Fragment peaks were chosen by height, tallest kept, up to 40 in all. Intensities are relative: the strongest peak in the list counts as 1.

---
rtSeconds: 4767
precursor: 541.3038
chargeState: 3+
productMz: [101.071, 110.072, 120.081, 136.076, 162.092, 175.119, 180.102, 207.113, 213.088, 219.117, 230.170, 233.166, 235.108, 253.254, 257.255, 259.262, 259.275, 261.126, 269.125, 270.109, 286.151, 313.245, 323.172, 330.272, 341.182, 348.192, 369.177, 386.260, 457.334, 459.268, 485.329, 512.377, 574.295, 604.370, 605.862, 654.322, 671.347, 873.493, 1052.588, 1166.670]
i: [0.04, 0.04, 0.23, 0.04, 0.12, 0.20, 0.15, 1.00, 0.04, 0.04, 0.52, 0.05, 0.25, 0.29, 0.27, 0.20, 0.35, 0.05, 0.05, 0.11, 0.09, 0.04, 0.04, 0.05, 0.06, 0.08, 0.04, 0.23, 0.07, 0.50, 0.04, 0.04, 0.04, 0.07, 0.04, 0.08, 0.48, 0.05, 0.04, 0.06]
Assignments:
m/z 101.07: imm. Q
m/z 120.08: imm. F
m/z 175.12: y1
m/z 207.11: a2
m/z 213.09: PD internal
m/z 230.17: tag ion
m/z 235.11: b2
m/z 261.13: IM(ox) internal
m/z 270.11: PDG internal
m/z 286.15: y2-NH3
m/z 348.19: b3
m/z 369.18: PDGV internal
m/z 457.33: VK(tmt) internal
m/z 459.27: y4
m/z 574.30: y5
m/z 604.37: M(ox)VK(tmt) internal
m/z 654.32: y6-NH3
m/z 671.35: y6
Likeliest peptide: SFIM(ox)VK(tmt)PDGVQR
Probability: 99%
Modified residues: oxidation on M4 and a TMT 6/10/11-plex tag on K6 | Formula: C69[13C]4H121N18[15N]O20S | Calculated mass: 1620.8861 Da | Mass error: +2.2 ppm | Backbone bonds with an ion: 6 of 11 | Protein: Nucleoside diphosphate kinase (MGAL_10B040864, A0A8B6EKU7) | Taxon: Mytilus galloprovincialis | Observed mass: 1620.890 Da | Order not shown by the fragments: S1-F2, M4-K6, G9-Q11

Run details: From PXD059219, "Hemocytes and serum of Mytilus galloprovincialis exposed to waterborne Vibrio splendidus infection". Biological source: Mytilus galloprovincialis. Proteolytic enzyme: trypsin. Instrument used: LTQ Orbitrap Elite.